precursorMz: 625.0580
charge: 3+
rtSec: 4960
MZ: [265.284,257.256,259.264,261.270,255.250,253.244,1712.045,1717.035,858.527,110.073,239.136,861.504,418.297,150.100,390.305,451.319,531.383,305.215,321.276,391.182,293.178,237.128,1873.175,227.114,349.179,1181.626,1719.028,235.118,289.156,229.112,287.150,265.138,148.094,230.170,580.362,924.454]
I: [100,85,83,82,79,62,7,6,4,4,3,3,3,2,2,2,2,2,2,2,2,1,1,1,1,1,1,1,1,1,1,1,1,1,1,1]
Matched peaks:
451.32 → y1
580.36 → y2
418.30 → b1
531.38 → b2
861.50 → b5
390.31 → a1
305.22 → cleaved tag
Suggested sequence: [+304.2071]-LLNTDK[+304.2071]EK[+304.2071]
ID confidence: 0.90
Other candidates: none close
Mods: a TMTpro tag on the N-terminus, a TMTpro tag on K6 and a TMTpro tag on K8
Precursor error: +1.1 ppm
Intensity explained: 3%
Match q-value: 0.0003
Observed mass: 1872.152 Da
Order taken from the database: N3-D5

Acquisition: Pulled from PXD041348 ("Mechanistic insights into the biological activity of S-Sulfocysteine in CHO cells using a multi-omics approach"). Organism(s): Cricetulus griseus. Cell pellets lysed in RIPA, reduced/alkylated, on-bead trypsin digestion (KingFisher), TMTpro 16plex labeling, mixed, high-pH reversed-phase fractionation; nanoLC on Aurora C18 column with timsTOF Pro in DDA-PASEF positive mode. Recorded for this sample: run type: fraction series; strain: CHO-K1 GS; material: cells; extract: tryptic peptides, high pH reversed-phase fraction; fraction: fraction 3. Proteolytic enzyme: trypsin. The mass spectrometer used for acquisition was timsTOF Pro.